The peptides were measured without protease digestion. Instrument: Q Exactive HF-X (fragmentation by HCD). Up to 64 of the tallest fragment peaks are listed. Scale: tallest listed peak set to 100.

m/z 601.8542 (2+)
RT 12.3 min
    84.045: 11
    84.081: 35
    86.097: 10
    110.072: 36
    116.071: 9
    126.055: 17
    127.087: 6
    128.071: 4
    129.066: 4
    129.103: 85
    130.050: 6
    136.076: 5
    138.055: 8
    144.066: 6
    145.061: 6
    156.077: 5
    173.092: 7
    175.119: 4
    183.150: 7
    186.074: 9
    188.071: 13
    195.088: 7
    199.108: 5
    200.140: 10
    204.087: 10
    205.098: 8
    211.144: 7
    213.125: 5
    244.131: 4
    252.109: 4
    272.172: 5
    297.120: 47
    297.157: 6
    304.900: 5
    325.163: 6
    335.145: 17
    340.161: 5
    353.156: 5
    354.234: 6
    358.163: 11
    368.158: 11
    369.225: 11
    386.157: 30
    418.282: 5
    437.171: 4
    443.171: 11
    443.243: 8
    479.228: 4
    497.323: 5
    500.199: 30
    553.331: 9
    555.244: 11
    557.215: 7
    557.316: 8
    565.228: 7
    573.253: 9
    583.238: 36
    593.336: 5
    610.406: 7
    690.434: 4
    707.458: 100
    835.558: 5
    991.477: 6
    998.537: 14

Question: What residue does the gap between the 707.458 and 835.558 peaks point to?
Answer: A residue mass of 128.095, that of lysine (K), matches the observed gap of 128.100.

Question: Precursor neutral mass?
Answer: The neutral mass is 1201.694 Da, from (m/z − 1.00728) × 2.

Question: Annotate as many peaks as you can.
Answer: y6+ at 707.458, b3+ at 297.120, Imm-K-NH3 at 84.081, y3+ at 369.225, a1+ at 84.045, b4+ at 368.158, Imm-L/I at 86.097, y1+ at 116.071, y5+ at 610.406, b6++ at 297.157, y6++ at 354.234, y4+ at 497.323, y7+ at 835.558, a4+ at 340.161, precursor-NH3++ at 593.336, y7++ at 418.282, y2+ at 272.172, b5-NH3+ at 479.228, y6-NH3+ at 690.434

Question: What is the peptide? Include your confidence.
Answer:
1. (pyro)-QANAKPLKPRP (0.99)

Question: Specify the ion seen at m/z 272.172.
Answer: The annotation at m/z 272.172 is y2+, which stands for the last 2 residues (RP), charge 1+.

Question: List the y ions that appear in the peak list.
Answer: y1, y2, y3, y4, y5, y6 and y7.

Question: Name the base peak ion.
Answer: Ion y6+ is the peak at m/z 707.458: the last 6 residues (PLKPRP), charge 1+.

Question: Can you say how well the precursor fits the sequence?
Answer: With a calculated m/z of 601.8538, the error comes to +0.6 ppm.